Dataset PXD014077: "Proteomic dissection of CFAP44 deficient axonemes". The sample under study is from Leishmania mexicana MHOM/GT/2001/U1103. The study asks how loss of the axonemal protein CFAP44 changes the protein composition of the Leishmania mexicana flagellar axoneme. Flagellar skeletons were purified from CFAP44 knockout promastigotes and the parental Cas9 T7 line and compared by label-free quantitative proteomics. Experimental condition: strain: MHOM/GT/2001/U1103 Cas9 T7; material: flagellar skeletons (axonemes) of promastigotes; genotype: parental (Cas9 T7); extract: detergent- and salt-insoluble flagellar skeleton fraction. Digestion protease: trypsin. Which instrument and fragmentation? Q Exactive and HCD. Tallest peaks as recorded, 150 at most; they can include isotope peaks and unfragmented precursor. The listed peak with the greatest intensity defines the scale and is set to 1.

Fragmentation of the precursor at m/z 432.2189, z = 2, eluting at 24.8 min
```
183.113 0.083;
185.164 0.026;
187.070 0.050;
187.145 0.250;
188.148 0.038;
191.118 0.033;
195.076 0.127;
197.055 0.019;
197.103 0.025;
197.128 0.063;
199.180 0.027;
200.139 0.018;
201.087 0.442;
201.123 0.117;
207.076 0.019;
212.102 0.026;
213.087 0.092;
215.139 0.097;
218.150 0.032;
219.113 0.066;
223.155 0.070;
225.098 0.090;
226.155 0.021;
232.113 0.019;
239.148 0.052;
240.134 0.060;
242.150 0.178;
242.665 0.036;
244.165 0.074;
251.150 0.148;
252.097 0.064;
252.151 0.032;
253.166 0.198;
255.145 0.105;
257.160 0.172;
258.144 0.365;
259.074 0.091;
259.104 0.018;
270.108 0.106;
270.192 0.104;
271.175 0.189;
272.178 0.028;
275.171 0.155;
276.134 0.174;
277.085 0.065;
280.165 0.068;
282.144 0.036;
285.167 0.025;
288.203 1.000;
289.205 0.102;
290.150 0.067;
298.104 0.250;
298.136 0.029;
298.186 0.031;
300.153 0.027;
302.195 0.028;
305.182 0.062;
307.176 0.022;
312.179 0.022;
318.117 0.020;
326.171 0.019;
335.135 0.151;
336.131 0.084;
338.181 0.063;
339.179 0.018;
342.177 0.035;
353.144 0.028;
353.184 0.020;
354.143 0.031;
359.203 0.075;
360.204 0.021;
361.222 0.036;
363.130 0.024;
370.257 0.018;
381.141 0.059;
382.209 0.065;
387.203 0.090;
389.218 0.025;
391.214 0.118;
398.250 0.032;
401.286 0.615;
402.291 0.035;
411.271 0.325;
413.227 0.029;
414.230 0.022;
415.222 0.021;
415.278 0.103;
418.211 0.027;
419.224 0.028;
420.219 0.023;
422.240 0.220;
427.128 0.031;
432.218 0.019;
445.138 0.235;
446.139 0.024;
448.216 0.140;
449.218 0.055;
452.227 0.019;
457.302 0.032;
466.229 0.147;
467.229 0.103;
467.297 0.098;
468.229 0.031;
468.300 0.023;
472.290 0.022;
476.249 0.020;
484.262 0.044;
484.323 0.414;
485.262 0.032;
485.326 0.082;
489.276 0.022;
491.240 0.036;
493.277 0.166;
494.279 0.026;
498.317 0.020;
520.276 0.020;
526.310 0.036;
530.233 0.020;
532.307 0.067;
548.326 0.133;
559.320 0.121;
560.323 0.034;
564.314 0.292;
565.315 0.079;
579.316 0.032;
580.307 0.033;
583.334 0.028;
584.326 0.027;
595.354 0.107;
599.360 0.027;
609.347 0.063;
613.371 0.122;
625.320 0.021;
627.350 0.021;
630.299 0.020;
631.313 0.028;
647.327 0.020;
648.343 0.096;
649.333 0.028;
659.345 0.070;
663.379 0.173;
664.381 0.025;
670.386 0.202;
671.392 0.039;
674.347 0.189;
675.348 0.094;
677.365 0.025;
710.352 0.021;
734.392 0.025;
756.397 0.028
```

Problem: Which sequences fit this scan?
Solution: EGEM[+15.9949]ILR - secure

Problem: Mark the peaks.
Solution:
187.070	b2
271.175	y2-NH3
272.178	y2-NH3 iso1
288.203	y2
289.205	y2 iso1
298.104	b3-H2O
401.286	y3
402.291	y3 iso1
432.218	precursor(2+)
445.138	b4-H2O
446.139	b4-H2O iso1
484.323	y4-CH4SO
485.326	y4-CH4SO iso1
548.326	y4
613.371	y5-CH4SO
625.320	b6-CH4SO
659.345	y5-H2O
670.386	y6-CH4SO
671.392	y6-CH4SO iso1
677.365	y5
734.392	y6
Likely co-fragmented peptide: LRQQTVLESHINSAK [z=4] - y2 218.150, b2 270.192, y3 305.182, b3 398.250, y4 419.224, b4 526.310, y5 532.307, y7 756.397